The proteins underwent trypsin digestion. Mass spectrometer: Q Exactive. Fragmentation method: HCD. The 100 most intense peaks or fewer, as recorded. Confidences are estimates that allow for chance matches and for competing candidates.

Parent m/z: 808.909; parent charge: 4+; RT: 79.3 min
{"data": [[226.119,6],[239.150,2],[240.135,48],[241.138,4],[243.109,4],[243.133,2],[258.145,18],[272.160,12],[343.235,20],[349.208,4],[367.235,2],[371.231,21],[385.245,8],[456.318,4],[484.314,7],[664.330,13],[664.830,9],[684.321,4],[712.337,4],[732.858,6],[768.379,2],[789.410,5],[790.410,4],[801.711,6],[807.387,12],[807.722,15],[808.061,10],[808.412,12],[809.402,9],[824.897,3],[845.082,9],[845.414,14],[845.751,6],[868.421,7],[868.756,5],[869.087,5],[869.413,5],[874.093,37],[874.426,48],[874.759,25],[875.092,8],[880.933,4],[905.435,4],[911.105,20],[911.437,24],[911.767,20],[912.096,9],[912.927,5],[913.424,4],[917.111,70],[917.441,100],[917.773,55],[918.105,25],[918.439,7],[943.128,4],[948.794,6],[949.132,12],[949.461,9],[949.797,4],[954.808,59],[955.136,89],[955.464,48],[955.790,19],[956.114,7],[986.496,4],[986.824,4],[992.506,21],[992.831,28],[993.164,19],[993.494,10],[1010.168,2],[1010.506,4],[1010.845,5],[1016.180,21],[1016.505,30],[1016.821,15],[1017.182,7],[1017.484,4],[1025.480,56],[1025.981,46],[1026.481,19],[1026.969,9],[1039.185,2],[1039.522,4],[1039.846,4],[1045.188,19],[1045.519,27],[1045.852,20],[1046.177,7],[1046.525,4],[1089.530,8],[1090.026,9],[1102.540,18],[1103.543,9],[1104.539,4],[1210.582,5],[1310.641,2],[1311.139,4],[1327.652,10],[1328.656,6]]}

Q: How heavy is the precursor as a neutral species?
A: 3231.607 Da [(m/z − 1.00728) × 4].

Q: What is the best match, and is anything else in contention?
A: VSALIESLNQKPQSTGDHPQPTDTTHTTTK, near certain

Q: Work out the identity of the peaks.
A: 226.12 internal PQ, 240.14 b3-H2O, 241.14 b3-H2O 13C, 243.11 internal NQ, 243.13 internal IE, 258.15 b3, 272.16 internal SAL, 343.24 a4, 349.21 y3, 371.23 b4, 385.25 internal SALI, 456.32 a5, 484.31 b5, 664.33 y12++, 664.83 y12++ 13C, 732.86 y13++, 789.41 y7, 790.41 y7 13C, 845.08 y23+++, 845.41 y23+++ 13C, 845.75 y23+++ 13C2, 874.09 y24+++, 874.43 y24+++ 13C, 874.76 y24+++ 13C2, 875.09 y24+++ 13C3, 912.93 y17++, 913.42 y17++ 13C, 917.11 y25+++, 917.44 y25+++ 13C, 917.77 y25+++ 13C2, 918.11 y25+++ 13C3, 954.81 y26+++, 955.14 y26+++ 13C, 955.46 y26+++ 13C2, 955.79 y26+++ 13C3, 992.51 y27+++, 1016.18 y28+++, 1016.51 y28+++ 13C, 1025.48 y19++, 1025.98 y19++ 13C, 1026.48 y19++ 13C2, 1045.19 y29+++, 1045.52 y29+++ 13C, 1045.85 y29+++ 13C2, 1089.53 y20++, 1090.03 y20++ 13C, 1102.54 y10, 1103.54 y10 13C, 1104.54 y10 13C2, 1210.58 y22++, 1310.64 y24++, 1311.14 y24++ 13C, 1327.65 y12, 1328.66 y12 13C

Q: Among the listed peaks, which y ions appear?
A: y3, y7, y10, y12, y13, y17, y19, y20, y22, y23, y24, y25, y26, y27, y28 and y29.

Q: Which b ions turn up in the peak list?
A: b3, b4 and b5.